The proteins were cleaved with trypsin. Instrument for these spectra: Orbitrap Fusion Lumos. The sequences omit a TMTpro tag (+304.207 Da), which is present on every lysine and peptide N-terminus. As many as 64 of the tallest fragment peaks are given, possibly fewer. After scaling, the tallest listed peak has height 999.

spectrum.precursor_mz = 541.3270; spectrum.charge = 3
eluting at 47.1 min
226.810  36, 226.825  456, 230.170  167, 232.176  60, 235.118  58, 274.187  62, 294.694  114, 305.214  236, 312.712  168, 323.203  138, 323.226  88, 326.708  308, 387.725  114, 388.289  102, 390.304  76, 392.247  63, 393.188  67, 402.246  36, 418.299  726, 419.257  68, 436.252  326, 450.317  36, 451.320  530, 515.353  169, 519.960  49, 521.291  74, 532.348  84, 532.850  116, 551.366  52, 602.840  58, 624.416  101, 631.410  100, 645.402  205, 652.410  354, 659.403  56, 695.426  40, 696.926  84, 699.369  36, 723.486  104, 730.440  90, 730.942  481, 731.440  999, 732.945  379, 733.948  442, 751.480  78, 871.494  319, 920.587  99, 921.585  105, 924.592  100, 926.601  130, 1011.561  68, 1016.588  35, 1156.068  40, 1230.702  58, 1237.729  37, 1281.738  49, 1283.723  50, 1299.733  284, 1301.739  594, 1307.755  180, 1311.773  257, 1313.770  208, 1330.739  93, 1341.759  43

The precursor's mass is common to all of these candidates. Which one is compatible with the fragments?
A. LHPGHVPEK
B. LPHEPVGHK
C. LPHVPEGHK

C, which is LPHVPEGHK.

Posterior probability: 99%
Fragment assignments: 451.32 y1 | 294.69 y2^2+ | 645.40 y3 | 323.20 y3^2+ | 387.73 y4^2+ | 871.49 y5 | 436.25 y5^2+ | 602.84 y8^2+ | 418.30 b1 | 515.35 b2 | 652.41 b3 | 326.71 b3^2+ | 751.48 b4 | 1016.59 b7-H2O | 390.30 a1 | 624.42 a3 | 723.49 a4 | 305.21 cleaved tag